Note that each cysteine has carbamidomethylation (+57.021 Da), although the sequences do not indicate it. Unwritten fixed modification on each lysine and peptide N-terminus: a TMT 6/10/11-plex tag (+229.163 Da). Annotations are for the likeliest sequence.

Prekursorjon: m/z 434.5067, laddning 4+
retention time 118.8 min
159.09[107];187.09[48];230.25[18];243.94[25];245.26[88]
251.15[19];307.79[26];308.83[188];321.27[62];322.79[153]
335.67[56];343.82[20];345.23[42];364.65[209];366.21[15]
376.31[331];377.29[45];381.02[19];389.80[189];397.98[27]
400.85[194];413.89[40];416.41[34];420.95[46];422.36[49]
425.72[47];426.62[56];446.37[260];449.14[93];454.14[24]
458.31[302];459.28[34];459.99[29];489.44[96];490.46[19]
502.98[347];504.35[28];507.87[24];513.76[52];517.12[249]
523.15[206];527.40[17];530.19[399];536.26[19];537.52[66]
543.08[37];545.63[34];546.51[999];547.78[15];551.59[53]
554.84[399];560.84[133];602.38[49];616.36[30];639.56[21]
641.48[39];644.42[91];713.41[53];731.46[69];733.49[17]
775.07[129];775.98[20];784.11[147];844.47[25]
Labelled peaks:
y(7)++	546.51
y(6)++	502.98
y(1)+	376.31
b(2)+	458.31
y(5)++	446.37
y(7)+++	364.65
y(4)++	389.80
b(3)++	322.79
immonium W	159.09
b(3)+	644.42
b(4)+	731.46
b(4)-H2O+	713.41
y(1)+ isotope	377.29
b(1)+	345.23
y(3)+	641.48
b(2)+ isotope	459.28
y(2)+	504.35
b(5)+	844.47
y(8)++	639.56
Top hit: DLWSLLHHQK
How sure: 99%
Modifications: only the fixed ones | Molecular formula: C75[13C]8H129N19[15N]2O19 | Monoisotopic mass: 1733.9983 Da | Precursor error: -0.3 ppm | Share of listed intensity explained: 49% | Cleavages seen: 9 of 9 | Source protein: Midasin (MDN1, Q9NU22) | Precursor neutral mass: 1733.998 Da

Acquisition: Organism: Homo sapiens. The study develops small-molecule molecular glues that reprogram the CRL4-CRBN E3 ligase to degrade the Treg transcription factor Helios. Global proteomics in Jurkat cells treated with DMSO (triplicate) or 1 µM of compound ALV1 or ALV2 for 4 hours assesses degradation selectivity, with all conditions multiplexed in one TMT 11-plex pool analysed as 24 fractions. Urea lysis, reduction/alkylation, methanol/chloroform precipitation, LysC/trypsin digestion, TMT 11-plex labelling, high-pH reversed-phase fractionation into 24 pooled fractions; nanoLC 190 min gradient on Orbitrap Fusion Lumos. Sample conditions: run type: fraction series; strain: Jurkat; material: cells; health: T-cell acute lymphoblastic leukemia cell line; time: 4 hours; tmt channels: vehicle (DMSO) x3, ALV1 1 µM, ALV2 1 µM; fraction: 21. Digest: trypsin. Acquisition details: instrument Orbitrap Fusion Lumos, fragmentation CID. Expect fragment mass errors of up to 0.5 m/z.